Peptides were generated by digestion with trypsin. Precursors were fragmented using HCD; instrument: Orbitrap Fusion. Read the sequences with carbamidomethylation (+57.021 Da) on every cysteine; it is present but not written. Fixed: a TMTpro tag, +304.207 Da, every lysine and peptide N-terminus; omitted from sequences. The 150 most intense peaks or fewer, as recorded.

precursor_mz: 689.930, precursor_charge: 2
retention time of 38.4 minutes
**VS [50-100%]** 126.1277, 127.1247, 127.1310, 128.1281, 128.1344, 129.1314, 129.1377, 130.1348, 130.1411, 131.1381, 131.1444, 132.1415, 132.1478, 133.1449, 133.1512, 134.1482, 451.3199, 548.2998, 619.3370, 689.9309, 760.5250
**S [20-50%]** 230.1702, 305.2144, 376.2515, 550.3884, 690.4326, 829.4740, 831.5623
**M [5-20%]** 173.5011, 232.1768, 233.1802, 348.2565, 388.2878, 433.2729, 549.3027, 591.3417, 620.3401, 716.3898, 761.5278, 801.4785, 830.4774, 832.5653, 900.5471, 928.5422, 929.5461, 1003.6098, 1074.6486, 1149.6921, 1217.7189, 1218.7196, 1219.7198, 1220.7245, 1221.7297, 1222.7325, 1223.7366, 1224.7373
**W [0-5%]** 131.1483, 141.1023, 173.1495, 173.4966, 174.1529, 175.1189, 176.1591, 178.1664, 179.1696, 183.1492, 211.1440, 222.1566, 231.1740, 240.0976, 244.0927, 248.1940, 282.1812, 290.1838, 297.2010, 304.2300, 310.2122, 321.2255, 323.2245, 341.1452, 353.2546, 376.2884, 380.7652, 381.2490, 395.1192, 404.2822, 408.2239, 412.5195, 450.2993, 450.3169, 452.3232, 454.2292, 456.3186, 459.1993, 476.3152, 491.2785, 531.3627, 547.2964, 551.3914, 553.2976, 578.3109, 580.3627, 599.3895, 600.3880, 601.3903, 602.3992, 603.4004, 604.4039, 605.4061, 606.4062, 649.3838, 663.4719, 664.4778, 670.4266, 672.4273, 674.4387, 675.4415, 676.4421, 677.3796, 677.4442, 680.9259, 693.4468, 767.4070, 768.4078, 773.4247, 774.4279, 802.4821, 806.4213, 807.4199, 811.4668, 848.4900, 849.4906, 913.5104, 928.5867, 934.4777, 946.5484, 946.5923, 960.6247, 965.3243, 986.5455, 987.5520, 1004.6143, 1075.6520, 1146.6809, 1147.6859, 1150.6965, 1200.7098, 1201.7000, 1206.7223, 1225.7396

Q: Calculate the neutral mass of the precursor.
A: Computed: 1377.845 Da. Method: (m/z − 1.00728) × 2.

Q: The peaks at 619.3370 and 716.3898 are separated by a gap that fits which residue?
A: The spacing comes out at 97.0528. That corresponds to proline (P), residue mass 97.0528.

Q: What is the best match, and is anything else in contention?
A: AGDAPLVK 99%

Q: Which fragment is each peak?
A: 451.3199 y(1) +K | 550.3884 y(2) +V | 663.4719 y(3) +L | 760.5250 y(4) +P | 380.7652 y(4)++ | 831.5623 y(5) +A | 946.5923 y(6) +D | 1003.6098 y(7) +G | 376.2515 b(1) +A | 433.2729 b(2) +G | 548.2998 b(3) +D | 619.3370 b(4) +A | 716.3898 b(5) +P | 829.4740 b(6) +L | 928.5422 b(7) +V | 928.5867 y(6)-H2O | 811.4668 b(6)-H2O | 348.2565 a(1) | 591.3417 a(4) | 801.4785 a(6) | 900.5471 a(7) | 680.9259 p-H2O++ | 689.9309 p++ | 183.1492 int PL-CO | 211.1440 int PL | 244.0927 int GDA | 282.1812 int APL | 310.2122 int PLV | 341.1452 int GDAP | 381.2490 int APLV | 305.2144 cleaved tag | 126.1277 reporter ion | 127.1247 reporter ion | 127.1310 reporter ion | 128.1281 reporter ion | 128.1344 reporter ion | 129.1314 reporter ion | 129.1377 reporter ion | 130.1348 reporter ion | 130.1411 reporter ion | 131.1381 reporter ion | 131.1444 reporter ion | 131.1483 reporter ion | 132.1415 reporter ion | 132.1478 reporter ion | 133.1449 reporter ion | 133.1512 reporter ion | 134.1482 reporter ion | 452.3232 y(1) isotope | 549.3027 b(3) isotope | 551.3914 y(2) isotope | 620.3401 b(4) isotope | 664.4778 y(3) isotope | 690.4326 p++ isotope | 761.5278 y(4) isotope | 802.4821 a(6) isotope | 830.4774 b(6) isotope | 832.5653 y(5) isotope | 929.5461 b(7) isotope | 1004.6143 y(7) isotope

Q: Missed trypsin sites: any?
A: It has none.

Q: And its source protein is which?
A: Protocadherin 9 (Pcdh9, A0A8I5ZK96), residues 70 to 77.

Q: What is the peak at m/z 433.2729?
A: The peak at m/z 433.2729 is b(2): the first 2 residues (AG), charge 1+.